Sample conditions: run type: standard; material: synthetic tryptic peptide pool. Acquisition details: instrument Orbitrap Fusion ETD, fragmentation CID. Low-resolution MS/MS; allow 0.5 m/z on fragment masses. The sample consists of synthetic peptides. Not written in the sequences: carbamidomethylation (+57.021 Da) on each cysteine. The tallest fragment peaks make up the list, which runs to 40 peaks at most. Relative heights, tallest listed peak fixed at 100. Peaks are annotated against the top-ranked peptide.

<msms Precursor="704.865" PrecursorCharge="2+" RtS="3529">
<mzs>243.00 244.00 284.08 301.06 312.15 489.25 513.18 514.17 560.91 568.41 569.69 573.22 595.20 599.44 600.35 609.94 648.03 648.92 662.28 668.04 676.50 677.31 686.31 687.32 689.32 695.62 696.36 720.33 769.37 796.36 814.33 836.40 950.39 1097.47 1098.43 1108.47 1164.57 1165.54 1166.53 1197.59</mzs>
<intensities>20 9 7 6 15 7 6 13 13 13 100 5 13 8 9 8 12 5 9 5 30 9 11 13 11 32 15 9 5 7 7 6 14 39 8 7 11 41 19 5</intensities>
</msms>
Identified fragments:
284.08 a2
312.15 b2
489.25 y4
573.22 b4
689.32 y6
695.62 prec-H2O++
720.33 b5
836.40 y7
950.39 y8
1097.47 y9
1098.43 y9 13C
Leading candidate: (+26.02)-VWFNFTVENVK [0.80]